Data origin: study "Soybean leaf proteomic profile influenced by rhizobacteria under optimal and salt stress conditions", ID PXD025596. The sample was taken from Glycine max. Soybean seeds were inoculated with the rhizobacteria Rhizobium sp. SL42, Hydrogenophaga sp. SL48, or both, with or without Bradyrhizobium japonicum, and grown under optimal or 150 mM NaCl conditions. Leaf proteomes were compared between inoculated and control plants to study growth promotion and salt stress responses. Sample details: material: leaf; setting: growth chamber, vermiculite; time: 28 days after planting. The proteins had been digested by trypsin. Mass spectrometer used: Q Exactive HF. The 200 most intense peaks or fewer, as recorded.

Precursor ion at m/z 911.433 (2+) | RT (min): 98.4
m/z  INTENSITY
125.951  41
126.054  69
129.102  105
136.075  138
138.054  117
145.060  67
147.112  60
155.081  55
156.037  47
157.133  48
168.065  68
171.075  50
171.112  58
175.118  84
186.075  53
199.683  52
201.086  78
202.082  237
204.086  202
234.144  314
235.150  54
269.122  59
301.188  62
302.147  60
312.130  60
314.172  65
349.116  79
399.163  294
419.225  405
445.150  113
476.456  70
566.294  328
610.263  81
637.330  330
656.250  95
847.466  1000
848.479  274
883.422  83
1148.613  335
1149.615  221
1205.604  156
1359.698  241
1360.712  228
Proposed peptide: SGGM[Oxidation]GGPGGPGFPLAFGQSK
Est. probability: 99%
Chemical formula: C80H120N22O25S
Matched intensity: 71%
Bonds covered: 11 of 19
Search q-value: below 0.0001
Observed mass: 1820.851 Da
Assigned peaks: 147.112 is y1, 234.144 is y2, 419.225 is y4, 566.294 is y5, 637.330 is y6, 847.466 is y8, 1148.613 is y11, 1359.698 is y14, 145.060 is b2, 202.082 is b3, 349.116 is b4, 129.102 is y1-H2O, 399.163 is b6-CH4SO, 445.150 is b6-H2O, 656.250 is b9-H2O, 155.081 is internal-GP, 269.122 is internal-GGPG, 302.147 is internal-PGF, 235.150 is y2+i, 1149.615 is y11+i, 1360.712 is y14+i